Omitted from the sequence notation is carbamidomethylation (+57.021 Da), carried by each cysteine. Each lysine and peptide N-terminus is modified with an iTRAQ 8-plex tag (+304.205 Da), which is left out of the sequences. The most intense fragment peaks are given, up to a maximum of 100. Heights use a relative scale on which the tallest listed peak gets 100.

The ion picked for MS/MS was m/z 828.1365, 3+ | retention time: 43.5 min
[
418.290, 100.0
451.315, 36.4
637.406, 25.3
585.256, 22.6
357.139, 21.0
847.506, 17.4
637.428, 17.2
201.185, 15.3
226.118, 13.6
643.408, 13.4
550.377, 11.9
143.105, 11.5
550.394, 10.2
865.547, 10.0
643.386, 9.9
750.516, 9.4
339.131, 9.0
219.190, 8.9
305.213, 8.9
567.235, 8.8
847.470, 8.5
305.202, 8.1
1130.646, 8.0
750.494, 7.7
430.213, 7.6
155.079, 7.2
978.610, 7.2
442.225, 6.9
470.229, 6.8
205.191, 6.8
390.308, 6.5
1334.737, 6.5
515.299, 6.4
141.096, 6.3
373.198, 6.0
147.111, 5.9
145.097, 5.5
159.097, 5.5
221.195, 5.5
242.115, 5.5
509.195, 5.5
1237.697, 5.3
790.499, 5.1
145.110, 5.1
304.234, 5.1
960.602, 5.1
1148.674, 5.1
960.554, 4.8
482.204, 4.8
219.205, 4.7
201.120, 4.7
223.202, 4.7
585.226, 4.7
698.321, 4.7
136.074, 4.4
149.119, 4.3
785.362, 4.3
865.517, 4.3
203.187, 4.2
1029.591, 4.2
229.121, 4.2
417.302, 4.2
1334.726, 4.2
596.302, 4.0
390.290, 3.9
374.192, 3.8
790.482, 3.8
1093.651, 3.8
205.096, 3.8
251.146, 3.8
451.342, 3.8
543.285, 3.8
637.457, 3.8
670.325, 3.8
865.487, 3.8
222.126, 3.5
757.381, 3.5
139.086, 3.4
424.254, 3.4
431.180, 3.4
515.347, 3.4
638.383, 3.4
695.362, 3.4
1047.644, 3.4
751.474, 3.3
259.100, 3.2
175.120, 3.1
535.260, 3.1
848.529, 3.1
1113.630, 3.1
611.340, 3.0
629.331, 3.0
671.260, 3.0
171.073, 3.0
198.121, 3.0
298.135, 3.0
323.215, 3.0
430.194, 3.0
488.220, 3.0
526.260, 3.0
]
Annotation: 242.12 is internal PGS, 305.21 is intact tag, 357.14 is internal PGSD, 390.31 is a1, 418.29 is b1, 431.18 is internal SDLD, 451.32 is y1, 515.35 is b2, 550.39 is y2, 637.43 is y3, 643.41 is b3, 750.49 is y4, 790.48 is b4, 847.51 is b5, 865.52 is y5, 960.60 is y6-18, 978.61 is y6, 1029.59 is b7-18, 1093.65 is y7, 1130.65 is b8-18, 1148.67 is b8, 1237.70 is y9, 1334.74 is y10
ID: LPQFGISTPGSDLDISVK
Match confidence: almost certain, 99%
Modified residues: only the fixed ones; Molecular formula: C98[13C]14H184N26[15N]2O34; Calculated monoisotopic mass: 2481.3940 Da; Precursor error: -2.6 ppm; Cleavages seen: 14 of 17; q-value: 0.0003; Source protein: AHNAK nucleoprotein (AHNAK, A0ABI8ARF9); Position in protein: 5319-5336; Protein's organism: Felis catus; Order not shown by the fragments: I6-T8, G10-S11

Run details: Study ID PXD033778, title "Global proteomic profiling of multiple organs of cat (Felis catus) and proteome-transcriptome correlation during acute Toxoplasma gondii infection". Organism: Felis catus. Conditions of this sample: time: 7 days post-infection. Enzyme used for proteolysis: trypsin. MS used: TripleTOF 5600.